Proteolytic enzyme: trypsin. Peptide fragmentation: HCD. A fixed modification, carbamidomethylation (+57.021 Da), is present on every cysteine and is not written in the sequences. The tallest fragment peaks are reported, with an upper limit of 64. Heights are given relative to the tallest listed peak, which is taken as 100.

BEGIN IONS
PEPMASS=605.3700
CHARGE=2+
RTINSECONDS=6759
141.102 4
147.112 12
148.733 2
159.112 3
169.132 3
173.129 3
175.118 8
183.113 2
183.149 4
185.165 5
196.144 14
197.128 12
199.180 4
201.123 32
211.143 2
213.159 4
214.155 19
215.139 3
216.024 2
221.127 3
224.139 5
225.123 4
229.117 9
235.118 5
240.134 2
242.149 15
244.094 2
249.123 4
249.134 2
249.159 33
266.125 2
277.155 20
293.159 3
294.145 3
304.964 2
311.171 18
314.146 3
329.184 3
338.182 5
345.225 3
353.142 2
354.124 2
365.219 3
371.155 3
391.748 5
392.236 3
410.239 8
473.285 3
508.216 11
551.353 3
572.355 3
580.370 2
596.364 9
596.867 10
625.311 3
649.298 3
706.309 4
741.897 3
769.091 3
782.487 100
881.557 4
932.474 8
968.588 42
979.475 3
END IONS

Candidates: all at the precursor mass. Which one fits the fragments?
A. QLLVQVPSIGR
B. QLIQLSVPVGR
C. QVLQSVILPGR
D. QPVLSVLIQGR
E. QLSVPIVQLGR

Choice E, QLSVPIVQLGR. b and y ions matched to peaks: 4 for A, 4 for B, 2 for C, 2 for D and 10 for E.

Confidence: 99%
Assigned peaks:
  169.13 int(VP-CO)
  173.13 int(LS-CO)
  175.12 y1
  183.11 int(LS-H2O)
  183.15 int(PI-CO)
  185.17 int(IV-CO)
  197.13 int(VP)
  201.12 int(LS)
  211.14 int(PI)
  213.16 int(IV)
  214.16 a2
  224.14 b2-H2O
  225.12 b2-NH3
  242.15 b2
  311.17 b3-H2O
  329.18 b3
  345.23 y3
  391.75 y7++
  410.24 b4-H2O
  473.29 y4
  551.35 int(PIVQL)
  572.36 y5
  596.36 precursor-H2O++
  596.87 precursor-H2O++ isotope
  782.49 y7
  881.56 y8
  968.59 y9